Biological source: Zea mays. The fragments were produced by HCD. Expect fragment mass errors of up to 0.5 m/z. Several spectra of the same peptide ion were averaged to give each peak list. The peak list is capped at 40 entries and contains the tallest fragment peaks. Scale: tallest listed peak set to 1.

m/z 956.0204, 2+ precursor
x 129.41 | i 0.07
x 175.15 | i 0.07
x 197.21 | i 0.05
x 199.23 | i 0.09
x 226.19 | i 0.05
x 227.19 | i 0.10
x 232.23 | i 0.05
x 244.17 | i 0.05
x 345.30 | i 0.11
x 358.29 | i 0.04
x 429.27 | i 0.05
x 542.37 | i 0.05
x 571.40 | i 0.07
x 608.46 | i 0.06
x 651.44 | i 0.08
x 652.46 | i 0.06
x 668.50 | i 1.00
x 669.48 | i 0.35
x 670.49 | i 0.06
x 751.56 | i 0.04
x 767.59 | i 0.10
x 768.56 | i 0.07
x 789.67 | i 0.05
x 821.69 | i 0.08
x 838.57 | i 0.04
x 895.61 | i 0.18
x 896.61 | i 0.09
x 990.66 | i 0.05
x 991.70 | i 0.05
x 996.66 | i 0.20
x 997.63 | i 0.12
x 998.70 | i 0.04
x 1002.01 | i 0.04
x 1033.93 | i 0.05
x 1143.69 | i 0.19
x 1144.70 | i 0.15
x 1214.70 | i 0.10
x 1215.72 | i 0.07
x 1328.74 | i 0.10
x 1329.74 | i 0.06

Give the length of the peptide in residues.
Length: 18 residues.

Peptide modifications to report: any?
No, none to report.

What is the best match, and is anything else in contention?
{"LLLDQNAFTGAVPPEIGR": "99%"}

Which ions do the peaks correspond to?
175.15,y1+
199.23,a2+
227.19,b2+
232.23,y2+
345.30,y3+
571.40,y5+
651.44,y6-NH3+
668.50,y6+
669.48,y6+ 13C
751.56,b7-NH3+
767.59,y7+
838.57,y8+
895.61,y9+
896.61,y9+ 13C
996.66,y10+
997.63,y10+ 13C
1143.69,y11+
1144.70,b11+
1214.70,y12+
1328.74,y13+
1329.74,y13+ 13C

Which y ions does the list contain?
y1, y2, y3, y5, y6, y7, y8, y9, y10, y11, y12 and y13.